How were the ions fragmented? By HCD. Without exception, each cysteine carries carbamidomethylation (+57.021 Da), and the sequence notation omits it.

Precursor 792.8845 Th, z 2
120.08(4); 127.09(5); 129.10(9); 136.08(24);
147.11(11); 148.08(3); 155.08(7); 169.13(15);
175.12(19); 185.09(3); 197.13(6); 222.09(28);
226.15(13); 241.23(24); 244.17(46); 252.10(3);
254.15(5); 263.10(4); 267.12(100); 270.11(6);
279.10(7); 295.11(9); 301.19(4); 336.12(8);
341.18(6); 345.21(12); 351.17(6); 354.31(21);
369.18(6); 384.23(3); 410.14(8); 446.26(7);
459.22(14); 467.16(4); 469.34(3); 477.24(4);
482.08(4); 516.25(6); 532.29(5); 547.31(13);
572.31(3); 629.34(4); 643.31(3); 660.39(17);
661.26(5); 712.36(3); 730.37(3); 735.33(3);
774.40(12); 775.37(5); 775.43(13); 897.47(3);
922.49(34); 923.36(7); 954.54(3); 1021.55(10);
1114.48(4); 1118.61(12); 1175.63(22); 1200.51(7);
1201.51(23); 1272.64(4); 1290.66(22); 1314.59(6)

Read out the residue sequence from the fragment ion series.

Precursor at m/z 792.8845 and 2+, hence neutral mass 1583.754 Da.

y ions in order from the C-terminus, measured from water plus a proton (19.018):
y1 147.11: +128.09 = K
y2 244.17: +97.06 = P
y3 345.21: +101.04 = T
y4 446.26: +101.05 = T
y5 547.31: +101.05 = T
y6 660.39: +113.08 = L/I
y8 922.49: +262.10 = a gap (could be D + F, or M + M, in either order)
y9 1021.55: +99.06 = V
y10 1118.61: +97.06 = P
y11 1175.63: +57.02 = G
y12 1290.66: +115.03 = D
Final y -> MH+: 294.10 = a gap (could be F + M(+15.99), or M + Y, in either order)

b series, read from the N-terminus, beginning at a proton (1.007):
b2 295.11: +294.10 = a gap (could be F + M(+15.99), or M + Y, in either order)
b3 410.14: +115.03 = D
b4 467.16: +57.02 = G

Combined: {294.10}DGPV{262.10}LTTTPK. These steps give only the mass of each gap. Read L as L or I.

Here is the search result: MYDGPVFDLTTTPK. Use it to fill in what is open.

Gap 294.10 -> MY (294.104)
Gap 262.10 -> FD (262.095)
Peptide mass: 1583.754 Da (calculated).

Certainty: 99%
Peak labels: 267.12 a2; 244.17 y2; 922.49 y8; 136.08 immonium Y; 1290.66 y12; 1175.63 y11; 660.39 y6; 169.13 internal-PV-CO; 459.22 internal-PVFD; 226.15 y2-H2O; 547.31 y5; 345.21 y3; 1118.61 y10; 147.11 y1; 1021.55 y9; 129.10 y1-H2O; 295.11 b2; 336.12 internal-YDG; 410.14 b3; 446.26 y4; 155.08 internal-GP; 279.10 internal-YD; 197.13 internal-PV; 369.18 internal-DGPV; 270.11 internal-DGP; 127.09 internal-GP-CO; 254.15 internal-GPV; 263.10 internal-FD; 1272.64 y12-H2O; 120.08 immonium F; 467.16 b4; 477.24 internal-FDLT; 572.31 internal-PVFDL